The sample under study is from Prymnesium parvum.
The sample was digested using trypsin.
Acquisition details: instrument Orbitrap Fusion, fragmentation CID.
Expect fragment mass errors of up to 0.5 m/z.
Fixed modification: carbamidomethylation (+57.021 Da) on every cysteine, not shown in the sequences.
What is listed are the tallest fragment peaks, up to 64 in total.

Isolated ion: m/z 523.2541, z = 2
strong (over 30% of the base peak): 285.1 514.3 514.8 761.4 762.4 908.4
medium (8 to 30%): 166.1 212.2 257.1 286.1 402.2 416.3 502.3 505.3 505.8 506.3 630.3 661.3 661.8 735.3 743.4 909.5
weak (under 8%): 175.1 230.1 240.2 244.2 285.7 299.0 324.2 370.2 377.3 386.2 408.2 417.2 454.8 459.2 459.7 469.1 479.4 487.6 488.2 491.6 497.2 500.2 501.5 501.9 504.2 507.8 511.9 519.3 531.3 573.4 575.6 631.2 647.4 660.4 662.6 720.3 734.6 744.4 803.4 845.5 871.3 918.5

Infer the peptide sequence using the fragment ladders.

For precursor m/z 523.2541 and charge 2+: neutral mass 1044.494 Da.

y series, reading in from the C-terminus, initial value water plus a proton (19.018):
y1 175.1: +156.1 = R
y3 416.3: +241.2 = a gap, perhaps K/Q + L/I
y4 531.3: +115.0 = D
y5 660.4: +129.1 = E
y6 761.4: +101.0 = T
y7 908.4: +147.0 = F
Gap between the last y ion and the whole peptide (MH+): 137.1 = H

Reading from the N-terminal end, the b series starts at a proton (1.007):
b2 285.1: +284.1 = a gap, perhaps F + H, or H + M(+15.99), or K/Q + R
b3 386.2: +101.1 = T
b5 630.3: +244.1 = a gap, perhaps D + E, or F + P, or L/I + M, or M(+15.99) + P
End of the b ladder to MH+ - H2O: 397.2 = residues not identified by this step

Sequence with mass gaps: HFTED<gap 241.2>R.

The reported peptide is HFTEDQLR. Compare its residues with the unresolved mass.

QL weighs 241.143, for the gap of 241.2.
Its calculated mass is 1044.499 Da, and the precursor gives 1044.494.

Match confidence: 99%
Fragment assignments: 285.1 (b2); 761.4 (y6); 514.3 (prec-H2O 2+); 762.4 (y6 isotope); 908.4 (y7); 416.3 (y3); 909.5 (y7 isotope); 257.1 (a2); 630.3 (b5); 743.4 (y6-H2O); 660.4 (y5); 386.2 (b3); 175.1 (y1); 531.3 (y4); 631.2 (b5 isotope); 417.2 (y3 isotope); 497.2 (b4-H2O)